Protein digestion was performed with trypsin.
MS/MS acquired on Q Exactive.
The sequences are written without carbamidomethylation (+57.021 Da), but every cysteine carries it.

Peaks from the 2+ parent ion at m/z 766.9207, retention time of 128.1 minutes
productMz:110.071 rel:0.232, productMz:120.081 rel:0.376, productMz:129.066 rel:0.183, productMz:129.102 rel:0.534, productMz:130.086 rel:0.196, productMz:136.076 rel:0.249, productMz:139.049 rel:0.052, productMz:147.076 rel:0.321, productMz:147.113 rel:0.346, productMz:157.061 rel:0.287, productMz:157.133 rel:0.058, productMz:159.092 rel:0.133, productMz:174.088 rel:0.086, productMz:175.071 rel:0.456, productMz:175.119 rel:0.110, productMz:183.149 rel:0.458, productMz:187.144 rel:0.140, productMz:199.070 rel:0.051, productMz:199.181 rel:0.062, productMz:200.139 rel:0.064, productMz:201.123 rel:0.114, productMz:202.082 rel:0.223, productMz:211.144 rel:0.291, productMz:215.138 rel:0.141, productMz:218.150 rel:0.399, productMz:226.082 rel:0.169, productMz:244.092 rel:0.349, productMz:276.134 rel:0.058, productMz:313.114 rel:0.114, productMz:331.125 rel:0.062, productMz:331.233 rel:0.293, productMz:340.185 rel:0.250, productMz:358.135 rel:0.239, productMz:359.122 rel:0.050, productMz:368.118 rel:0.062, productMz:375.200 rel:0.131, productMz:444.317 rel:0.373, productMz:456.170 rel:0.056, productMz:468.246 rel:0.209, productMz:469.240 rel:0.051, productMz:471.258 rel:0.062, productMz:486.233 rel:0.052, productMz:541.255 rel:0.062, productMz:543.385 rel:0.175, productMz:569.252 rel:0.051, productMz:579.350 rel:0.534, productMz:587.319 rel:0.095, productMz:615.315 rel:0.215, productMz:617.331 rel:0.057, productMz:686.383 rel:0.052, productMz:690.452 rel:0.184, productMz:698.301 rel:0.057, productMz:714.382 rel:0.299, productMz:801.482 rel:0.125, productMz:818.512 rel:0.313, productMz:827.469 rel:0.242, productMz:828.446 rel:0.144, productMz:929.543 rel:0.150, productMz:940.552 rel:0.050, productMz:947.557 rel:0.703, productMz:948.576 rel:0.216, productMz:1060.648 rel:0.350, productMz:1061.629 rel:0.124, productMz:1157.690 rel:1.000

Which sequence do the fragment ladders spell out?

The 2+ precursor ion, m/z 766.9207, has neutral mass 1531.827 Da.

y series, C-terminal end first, starting from the mass of water plus a proton (19.018):
y1 147.113: +128.095 = K
y2 218.150: +71.037 = A
y3 331.233: +113.083 = L/I
y4 444.317: +113.084 = L/I
y5 543.385: +99.068 = V
y6 690.452: +147.067 = F
y7 818.512: +128.060 = Q
y8 947.557: +129.045 = E
y9 1060.648: +113.091 = L/I
y10 1157.690: +97.042 = P
MH+ minus the last y ion: 375.14 = an unread stretch

That gives [375.14]PLEQFVLLAK; these steps do not settle the rest. L stands for leucine or isoleucine, which have the same mass.

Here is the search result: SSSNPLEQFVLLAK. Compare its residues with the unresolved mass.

SSSN weighs 375.139, for the gap of 375.14.
Whole peptide: calculated 1531.825 Da, measured 1531.827.

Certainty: 99%
Assigned peaks:
147.113  y1+
218.150  y2+
331.233  y3+
444.317  y4+
543.385  y5+
690.452  y6+
818.512  y7+
947.557  y8+
1060.648  y9+
1157.690  y10+
579.350  y10++
175.071  b2+
129.102  y1-H2O+
130.086  y1-NH3+
200.139  y2-H2O+
201.123  y2-NH3+
801.482  y7-NH3+
929.543  y8-H2O+
157.061  b2-H2O+
244.092  b3-H2O+
358.135  b4-H2O+
359.122  b4-NH3+
456.170  b5-NH3+
569.252  b6-NH3+
698.301  b7-NH3+
147.076  a2+
174.088  int(SN-CO)
183.149  int(PL-CO)
202.082  int(SN)
211.144  int(PL)
276.134  int(QF)
340.185  int(PLE)
375.200  int(QFV)
468.246  int(PLEQ)
615.315  int(PLEQF)
714.382  int(PLEQFV)
120.081  Imm-F